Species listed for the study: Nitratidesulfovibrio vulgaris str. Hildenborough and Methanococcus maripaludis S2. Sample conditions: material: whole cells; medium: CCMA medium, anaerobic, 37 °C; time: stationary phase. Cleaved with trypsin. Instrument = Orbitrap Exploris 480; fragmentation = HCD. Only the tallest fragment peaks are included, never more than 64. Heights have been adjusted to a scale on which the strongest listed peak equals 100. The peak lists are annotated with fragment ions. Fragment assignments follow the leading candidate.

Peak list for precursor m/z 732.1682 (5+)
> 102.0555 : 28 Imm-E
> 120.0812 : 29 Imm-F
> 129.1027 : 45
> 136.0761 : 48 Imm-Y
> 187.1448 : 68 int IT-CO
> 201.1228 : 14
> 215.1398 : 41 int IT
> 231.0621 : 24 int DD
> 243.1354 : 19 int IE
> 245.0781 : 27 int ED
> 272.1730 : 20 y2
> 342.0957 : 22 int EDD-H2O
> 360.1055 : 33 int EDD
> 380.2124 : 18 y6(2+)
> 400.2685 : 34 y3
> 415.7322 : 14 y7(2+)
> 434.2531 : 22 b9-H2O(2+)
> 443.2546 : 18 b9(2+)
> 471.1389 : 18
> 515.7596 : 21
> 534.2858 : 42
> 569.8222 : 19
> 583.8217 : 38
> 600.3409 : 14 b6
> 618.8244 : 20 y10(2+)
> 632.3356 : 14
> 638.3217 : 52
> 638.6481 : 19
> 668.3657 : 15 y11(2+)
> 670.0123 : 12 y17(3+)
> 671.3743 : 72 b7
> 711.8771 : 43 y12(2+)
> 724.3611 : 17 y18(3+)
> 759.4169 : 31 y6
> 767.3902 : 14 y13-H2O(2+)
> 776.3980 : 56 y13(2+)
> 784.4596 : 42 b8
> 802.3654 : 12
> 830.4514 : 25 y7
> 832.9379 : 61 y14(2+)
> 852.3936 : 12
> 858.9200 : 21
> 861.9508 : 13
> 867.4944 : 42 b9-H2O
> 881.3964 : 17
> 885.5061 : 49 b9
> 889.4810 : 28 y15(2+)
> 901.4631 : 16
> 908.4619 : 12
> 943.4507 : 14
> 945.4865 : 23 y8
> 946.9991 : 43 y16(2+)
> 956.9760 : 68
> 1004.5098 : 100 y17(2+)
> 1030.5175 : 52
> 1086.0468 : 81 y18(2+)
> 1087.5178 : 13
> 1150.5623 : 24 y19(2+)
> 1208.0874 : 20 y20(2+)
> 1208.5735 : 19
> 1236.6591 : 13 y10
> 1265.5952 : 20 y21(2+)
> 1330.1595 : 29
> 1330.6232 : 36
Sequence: AKTAVEAITIEDDEYDDLLESVYKDAPFDKPR [0.99]
PTMs: none
Monoisotopic mass: 3655.7781 Da
Error: +7.2 ppm
Share of listed intensity explained: 68%
Cleavages seen: 21 of 31
Residues whose order the peaks leave open: A1-E6, I10-E11, Y23-K24, P27-D29, P31-R32